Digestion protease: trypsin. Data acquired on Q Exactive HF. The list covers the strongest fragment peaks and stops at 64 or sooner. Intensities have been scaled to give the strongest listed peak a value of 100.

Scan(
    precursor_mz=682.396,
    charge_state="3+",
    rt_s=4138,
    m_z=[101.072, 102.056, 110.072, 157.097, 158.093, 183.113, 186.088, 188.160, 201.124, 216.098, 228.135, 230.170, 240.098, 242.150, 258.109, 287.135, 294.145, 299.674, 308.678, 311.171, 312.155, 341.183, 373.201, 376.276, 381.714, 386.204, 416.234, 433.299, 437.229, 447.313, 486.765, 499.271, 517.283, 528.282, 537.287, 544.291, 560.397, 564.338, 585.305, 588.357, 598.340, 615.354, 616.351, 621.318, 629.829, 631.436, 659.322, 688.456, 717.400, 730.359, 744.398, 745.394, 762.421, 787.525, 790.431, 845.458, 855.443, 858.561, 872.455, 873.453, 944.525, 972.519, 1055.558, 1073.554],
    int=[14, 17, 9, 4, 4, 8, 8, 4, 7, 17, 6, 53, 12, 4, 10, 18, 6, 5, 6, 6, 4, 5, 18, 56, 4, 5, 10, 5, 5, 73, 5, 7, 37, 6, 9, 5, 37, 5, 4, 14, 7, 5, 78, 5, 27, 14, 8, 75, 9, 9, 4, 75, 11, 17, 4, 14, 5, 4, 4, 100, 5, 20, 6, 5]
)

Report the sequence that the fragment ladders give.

The neutral mass calculated from the precursor m/z 682.396 and charge 3+ is 2044.166 Da.

y ladder (C-terminus first), start = water + proton (19.018):
y1 376.276: +357.258 = K(+229.16)
y2 447.313: +71.037 = A
y3 560.397: +113.084 = L/I
y4 631.436: +71.039 = A
y5 688.456: +57.020 = G
y6 787.525: +99.069 = V
y7 858.561: +71.036 = A
From the last y ion up to MH+: 1186.61 = an open gap

Start at 1.007 (a proton) and follow the b series from the N-terminus:
b ion 416.234: +415.227 = possibly W, or A + D, or E + G, after taking off the terminal +229.16 (order not shown)
b ion 517.283: +101.049 = T
b ion 616.351: +99.068 = V
b ion 745.394: +129.043 = E
b ion 873.453: +128.059 = Q
b ion 972.519: +99.066 = V

Given the precursor mass, the b ion at 972.519 and the y ion at 858.561 break bonds that are 215.10 apart: possibly N + T, or Q + S (order not shown)

Putting the steps together: (415.227 Da)TVEQV(215.10 Da)AVGALAK(tmt). This is not a full sequence. L is written for L/I.

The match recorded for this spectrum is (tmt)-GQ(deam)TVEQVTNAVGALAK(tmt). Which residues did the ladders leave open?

- (tmt)-GQ(deam): calculated 415.227, observed 415.227
- TN: calculated 215.091, observed 215.10
The peptide's calculated mass is 2044.157 Da.

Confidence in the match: 98%
Peak labels: 873.45 (b6) | 616.35 (b4) | 688.46 (y5) | 745.39 (b5) | 447.31 (y2) | 376.28 (y1) | 230.17 (cleaved tag) | 517.28 (b3) | 560.40 (y3) | 972.52 (b7) | 287.14 (internal TNA) | 787.53 (y6) | 216.10 (internal TN) | 102.06 (E immonium) | 588.36 (a4) | 101.07 (Q immonium) | 631.44 (y4) | 845.46 (a6) | 240.10 (internal EQ-H2O) | 416.23 (b2) | 258.11 (internal EQ) | 717.40 (a5) | 186.09 (internal NA) | 183.11 (internal TV-H2O) | 598.34 (b4-H2O) | 499.27 (b3-H2O) | 201.12 (internal TV) | 1055.56 (b8-H2O) | 228.14 (internal QV) | 944.53 (a7) | 855.44 (b6-H2O) | 386.20 (internal VTNA) | 158.09 (internal NA-CO) | 157.10 (internal VG) | 858.56 (y7) | 242.15 (internal GAL)